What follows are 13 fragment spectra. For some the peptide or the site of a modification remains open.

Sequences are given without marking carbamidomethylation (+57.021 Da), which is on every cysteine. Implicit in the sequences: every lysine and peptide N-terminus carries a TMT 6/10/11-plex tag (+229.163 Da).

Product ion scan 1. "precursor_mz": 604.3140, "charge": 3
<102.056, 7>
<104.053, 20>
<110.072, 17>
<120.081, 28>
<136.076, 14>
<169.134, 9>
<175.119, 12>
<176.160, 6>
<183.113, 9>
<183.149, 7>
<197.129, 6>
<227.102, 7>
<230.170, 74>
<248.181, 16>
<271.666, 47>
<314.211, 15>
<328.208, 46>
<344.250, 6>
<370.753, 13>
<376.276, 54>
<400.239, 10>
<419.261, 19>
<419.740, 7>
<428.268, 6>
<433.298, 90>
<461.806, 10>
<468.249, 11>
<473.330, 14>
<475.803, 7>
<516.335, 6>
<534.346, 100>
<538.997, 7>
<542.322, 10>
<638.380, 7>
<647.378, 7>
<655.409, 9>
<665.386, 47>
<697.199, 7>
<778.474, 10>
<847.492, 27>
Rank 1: RSS[Phospho]LLS[Phospho]LMTGK
Probability correct: 80%
Alternatives: RS[Phospho]SLLS[Phospho]LMTGK, 15%
Localization is not certain.
Ion assignments (first sequence): 104.053 imm. M | 230.170 cleaved tag | 271.666 b3-H3PO4²⁺ | 328.208 b4-H3PO4²⁺ | 376.276 y1 | 433.298 y2 | 468.249 b6-H3PO4²⁺ | 516.335 y3-H2O | 534.346 y3 | 542.322 b3-H3PO4 | 647.378 y4-H2O | 655.409 b4-H3PO4 | 665.386 y4 | 778.474 y5 | 847.492 y6-H3PO4

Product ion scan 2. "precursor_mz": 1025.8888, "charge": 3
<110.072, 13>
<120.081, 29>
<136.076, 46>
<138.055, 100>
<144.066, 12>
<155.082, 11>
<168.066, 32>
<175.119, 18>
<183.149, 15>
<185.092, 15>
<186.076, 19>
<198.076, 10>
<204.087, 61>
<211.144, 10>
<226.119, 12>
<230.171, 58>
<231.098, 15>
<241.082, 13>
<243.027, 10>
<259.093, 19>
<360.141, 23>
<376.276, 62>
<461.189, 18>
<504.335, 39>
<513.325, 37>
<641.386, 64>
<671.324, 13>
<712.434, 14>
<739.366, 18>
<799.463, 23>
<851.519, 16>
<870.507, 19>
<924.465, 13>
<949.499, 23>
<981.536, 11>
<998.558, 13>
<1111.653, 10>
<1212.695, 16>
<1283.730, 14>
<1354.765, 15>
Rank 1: unidentified

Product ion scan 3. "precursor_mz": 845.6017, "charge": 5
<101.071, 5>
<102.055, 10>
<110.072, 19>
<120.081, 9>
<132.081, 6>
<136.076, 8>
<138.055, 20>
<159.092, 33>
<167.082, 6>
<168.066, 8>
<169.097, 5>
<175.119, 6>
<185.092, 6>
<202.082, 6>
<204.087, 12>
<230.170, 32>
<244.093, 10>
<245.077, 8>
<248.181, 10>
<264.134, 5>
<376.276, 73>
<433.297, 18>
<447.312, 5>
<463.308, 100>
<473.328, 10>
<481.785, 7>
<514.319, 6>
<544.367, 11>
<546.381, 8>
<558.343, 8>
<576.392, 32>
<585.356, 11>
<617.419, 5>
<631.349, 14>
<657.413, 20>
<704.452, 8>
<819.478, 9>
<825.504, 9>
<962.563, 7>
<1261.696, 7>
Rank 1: unassigned

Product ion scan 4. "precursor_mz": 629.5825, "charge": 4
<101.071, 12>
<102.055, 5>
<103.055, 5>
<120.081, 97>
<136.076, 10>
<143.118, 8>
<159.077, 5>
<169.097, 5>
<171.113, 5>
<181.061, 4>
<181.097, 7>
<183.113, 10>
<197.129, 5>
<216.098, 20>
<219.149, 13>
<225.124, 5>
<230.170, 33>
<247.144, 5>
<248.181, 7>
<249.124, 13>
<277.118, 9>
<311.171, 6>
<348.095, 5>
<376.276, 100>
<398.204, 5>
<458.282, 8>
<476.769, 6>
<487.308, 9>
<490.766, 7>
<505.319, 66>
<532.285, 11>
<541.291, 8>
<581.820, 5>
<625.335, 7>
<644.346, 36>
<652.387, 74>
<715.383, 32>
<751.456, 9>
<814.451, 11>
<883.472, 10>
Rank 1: LDADAVS[Phospho]PTVSQLSAVFEK
Probability correct: 98%
Ion assignments: 101.071 imm. Q | 102.055 imm. E | 120.081 imm. F | 143.118 internal AV-CO | 159.077 internal SA | 171.113 internal AV | 216.098 internal SQ | 219.149 internal VF-CO | 230.170 cleaved tag | 247.144 internal VF | 249.124 internal FE-CO | 277.118 internal FE | 376.276 y1 | 458.282 b2 | 487.308 y2-H2O | 505.319 y2 | 644.346 b4 | 652.387 y3 | 715.383 b5 | 751.456 y4 | 814.451 b6 | 883.472 b7-H3PO4

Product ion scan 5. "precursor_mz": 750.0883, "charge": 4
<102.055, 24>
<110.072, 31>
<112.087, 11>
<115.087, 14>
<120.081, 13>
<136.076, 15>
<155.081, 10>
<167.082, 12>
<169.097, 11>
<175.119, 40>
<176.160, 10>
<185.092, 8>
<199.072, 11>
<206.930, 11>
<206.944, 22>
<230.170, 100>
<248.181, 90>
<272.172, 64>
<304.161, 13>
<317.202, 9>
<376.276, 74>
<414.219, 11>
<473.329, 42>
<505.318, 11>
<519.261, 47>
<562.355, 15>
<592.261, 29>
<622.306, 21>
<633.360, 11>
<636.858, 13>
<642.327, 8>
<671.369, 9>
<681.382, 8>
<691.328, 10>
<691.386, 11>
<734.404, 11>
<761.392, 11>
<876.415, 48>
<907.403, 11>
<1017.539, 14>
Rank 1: SSDLEDNRS[Phospho]EDS[Phospho]VRPWTCPK picked at isotope +1
Probability correct: 98%
Ion assignments: 102.055 imm. E | 112.087 imm. R-NH3 | 230.170 cleaved tag | 317.202 b1 | 376.276 y1 | 473.329 y2 | 519.261 b3 | 633.360 y3 | 636.858 y8²⁺ | 671.369 y9-H3PO4²⁺ | 734.404 y4 | 761.392 b5 | 876.415 b6 | 1017.539 y6

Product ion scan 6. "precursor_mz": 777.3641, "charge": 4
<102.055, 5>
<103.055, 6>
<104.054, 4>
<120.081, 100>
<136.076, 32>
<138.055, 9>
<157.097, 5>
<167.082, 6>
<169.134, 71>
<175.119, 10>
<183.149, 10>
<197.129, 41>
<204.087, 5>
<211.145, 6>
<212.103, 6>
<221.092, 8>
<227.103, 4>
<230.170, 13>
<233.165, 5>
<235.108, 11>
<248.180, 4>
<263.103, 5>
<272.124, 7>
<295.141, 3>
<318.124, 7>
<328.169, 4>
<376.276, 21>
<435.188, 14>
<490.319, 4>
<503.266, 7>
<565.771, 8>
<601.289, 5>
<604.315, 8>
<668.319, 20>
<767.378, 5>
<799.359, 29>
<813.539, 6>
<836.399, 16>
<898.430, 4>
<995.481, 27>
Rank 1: unidentified

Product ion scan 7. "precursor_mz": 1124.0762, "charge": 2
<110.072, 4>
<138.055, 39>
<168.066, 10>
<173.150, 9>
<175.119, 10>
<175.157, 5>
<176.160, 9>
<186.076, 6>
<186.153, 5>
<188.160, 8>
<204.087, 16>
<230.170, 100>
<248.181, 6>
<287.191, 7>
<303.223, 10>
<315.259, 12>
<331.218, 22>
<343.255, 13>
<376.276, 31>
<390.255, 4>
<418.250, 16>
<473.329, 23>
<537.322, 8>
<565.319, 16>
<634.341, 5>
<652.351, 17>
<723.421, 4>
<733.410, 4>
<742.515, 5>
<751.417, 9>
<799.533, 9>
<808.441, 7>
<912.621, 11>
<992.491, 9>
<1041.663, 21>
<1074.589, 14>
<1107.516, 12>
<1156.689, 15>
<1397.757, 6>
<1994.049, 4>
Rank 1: TSFSVGS[Phospho]DDELGPIRK picked at isotope +1
Probability correct: 99%
Ion assignments: 230.170 cleaved tag | 303.223 a1 | 331.218 b1 | 376.276 y1 | 390.255 a2 | 418.250 b2 | 537.322 a3 | 565.319 b3 | 634.341 b4-H2O | 652.351 b4 | 723.421 a5 | 733.410 b5-H2O | 742.515 y4 | 751.417 b5 | 799.533 y5 | 808.441 b6 | 912.621 y6 | 992.491 b8-H3PO4 | 1041.663 y7 | 1074.589 parent-H3PO4²⁺ | 1107.516 b9-H3PO4 | 1156.689 y8 | 1397.757 y11-H3PO4

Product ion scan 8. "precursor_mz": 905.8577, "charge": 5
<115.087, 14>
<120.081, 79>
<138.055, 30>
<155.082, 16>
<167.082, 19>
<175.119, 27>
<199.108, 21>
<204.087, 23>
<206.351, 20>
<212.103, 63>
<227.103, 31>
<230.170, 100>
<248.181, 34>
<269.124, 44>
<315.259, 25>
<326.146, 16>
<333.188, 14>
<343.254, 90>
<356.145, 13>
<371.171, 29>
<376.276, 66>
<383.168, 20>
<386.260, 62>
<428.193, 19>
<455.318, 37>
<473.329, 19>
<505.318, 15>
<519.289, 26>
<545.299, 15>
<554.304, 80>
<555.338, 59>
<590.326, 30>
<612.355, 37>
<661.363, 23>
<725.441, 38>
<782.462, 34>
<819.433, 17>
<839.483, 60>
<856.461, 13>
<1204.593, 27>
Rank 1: no peptide assigned

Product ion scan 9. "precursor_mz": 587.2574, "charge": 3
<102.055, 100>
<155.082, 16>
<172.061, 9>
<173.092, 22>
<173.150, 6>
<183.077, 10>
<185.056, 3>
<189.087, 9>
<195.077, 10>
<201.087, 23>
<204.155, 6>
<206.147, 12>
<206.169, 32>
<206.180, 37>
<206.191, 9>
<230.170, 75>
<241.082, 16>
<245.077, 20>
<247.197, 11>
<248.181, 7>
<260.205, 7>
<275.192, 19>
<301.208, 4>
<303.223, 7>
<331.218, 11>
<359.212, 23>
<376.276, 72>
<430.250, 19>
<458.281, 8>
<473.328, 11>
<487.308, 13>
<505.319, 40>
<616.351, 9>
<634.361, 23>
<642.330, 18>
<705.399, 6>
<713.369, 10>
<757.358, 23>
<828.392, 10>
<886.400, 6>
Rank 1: DQYS[Phospho]S[Phospho]REEK
Probability correct: 75%
Alternatives: DQY[Phospho]SS[Phospho]REEK, 10%; DQY[Phospho]S[Phospho]SREEK, 5%
Localization is not certain.
Ion assignments (first sequence): 102.055 imm. E | 230.170 cleaved tag | 376.276 y1 | 430.250 y5-H3PO4²⁺ | 487.308 y2-H2O | 505.319 y2 | 616.351 y3-H2O | 634.361 y3

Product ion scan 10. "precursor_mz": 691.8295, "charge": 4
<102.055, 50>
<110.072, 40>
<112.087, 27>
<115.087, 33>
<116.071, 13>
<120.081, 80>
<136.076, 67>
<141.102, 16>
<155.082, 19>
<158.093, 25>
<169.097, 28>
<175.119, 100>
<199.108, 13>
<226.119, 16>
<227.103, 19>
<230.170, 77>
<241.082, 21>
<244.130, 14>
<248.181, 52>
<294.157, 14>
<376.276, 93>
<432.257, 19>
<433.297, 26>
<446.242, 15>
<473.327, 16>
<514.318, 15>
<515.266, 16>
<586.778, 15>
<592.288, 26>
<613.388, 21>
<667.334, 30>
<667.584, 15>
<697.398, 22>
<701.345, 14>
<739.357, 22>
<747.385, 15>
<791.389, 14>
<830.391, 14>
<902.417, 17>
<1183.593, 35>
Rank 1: SES[Phospho]WERGEPGRPALYFCGSIR picked at isotope +1
Probability correct: 90%
Alternatives: S[Phospho]ESWERGEPGRPALYFCGSIR picked at isotope +1, 5%
Localization is not certain.
Ion assignments (first sequence): 102.055 imm. E | 112.087 imm. R-NH3 | 120.081 imm. F | 136.076 imm. Y | 141.102 internal PA-CO | 155.082 internal PG | 158.093 y1-NH3 | 169.097 internal PA | 175.119 y1 | 199.108 internal EP-CO | 227.103 internal EP | 230.170 cleaved tag | 432.257 y4 | 446.242 b2 | 515.266 b3-H3PO4 | 586.778 b8-H3PO4²⁺ | 592.288 y5 | 701.345 b4-H3PO4 | 739.357 y6 | 747.385 y13²⁺ | 830.391 b5-H3PO4 | 902.417 y7 | 1183.593 y10

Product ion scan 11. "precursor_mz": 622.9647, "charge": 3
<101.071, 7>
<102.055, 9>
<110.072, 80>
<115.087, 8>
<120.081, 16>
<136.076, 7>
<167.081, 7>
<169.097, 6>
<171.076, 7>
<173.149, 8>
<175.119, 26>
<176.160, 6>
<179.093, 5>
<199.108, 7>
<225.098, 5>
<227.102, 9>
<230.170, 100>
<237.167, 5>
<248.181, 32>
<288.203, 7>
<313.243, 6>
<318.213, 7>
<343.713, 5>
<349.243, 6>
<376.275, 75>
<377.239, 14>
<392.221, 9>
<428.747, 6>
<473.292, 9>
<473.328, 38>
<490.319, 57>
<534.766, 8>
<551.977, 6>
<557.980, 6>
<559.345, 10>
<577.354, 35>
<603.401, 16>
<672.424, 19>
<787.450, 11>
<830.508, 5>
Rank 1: FLSHS[Phospho]TDS[Phospho]LNK
Probability correct: 80%
Alternatives: FLS[Phospho]HSTDS[Phospho]LNK, 10%
Localization is not certain.
Ion assignments (first sequence): 110.072 imm. H | 120.081 imm. F | 225.098 internal SH | 230.170 cleaved tag | 349.243 a1 | 376.275 y1 | 377.239 b1 | 392.221 b5-H3PO4²⁺ | 473.292 y2-NH3 | 490.319 b2 | 559.345 b3-H2O | 577.354 b3 | 603.401 y3 | 672.424 y4-H3PO4 | 787.450 y5-H3PO4

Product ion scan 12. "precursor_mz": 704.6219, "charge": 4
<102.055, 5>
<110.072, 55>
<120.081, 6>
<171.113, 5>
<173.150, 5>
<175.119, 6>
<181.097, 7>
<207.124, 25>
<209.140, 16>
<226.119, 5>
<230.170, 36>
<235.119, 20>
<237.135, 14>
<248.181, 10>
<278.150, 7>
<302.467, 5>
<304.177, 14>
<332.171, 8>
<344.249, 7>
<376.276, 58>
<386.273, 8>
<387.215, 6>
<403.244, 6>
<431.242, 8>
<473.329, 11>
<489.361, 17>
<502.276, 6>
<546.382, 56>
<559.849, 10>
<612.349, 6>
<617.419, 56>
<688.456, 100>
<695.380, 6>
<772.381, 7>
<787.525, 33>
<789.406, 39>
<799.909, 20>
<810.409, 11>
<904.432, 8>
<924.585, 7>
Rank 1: unknown

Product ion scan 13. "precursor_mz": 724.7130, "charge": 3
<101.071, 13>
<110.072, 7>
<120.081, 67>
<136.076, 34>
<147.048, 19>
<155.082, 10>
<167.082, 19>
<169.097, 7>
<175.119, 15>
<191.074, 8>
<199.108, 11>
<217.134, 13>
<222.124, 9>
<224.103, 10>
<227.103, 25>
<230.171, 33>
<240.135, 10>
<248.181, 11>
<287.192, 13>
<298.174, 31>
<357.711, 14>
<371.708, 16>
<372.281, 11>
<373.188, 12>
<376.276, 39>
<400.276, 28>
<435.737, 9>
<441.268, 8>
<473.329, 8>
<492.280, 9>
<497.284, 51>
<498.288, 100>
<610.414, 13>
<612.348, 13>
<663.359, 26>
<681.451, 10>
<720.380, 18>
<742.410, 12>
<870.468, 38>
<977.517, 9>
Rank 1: none found

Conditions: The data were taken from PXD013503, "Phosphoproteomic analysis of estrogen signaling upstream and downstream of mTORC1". Source organism: Homo sapiens. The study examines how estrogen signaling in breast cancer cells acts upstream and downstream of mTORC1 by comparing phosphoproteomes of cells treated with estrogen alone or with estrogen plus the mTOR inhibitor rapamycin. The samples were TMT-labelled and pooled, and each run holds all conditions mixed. Mass spectrometer: Q Exactive.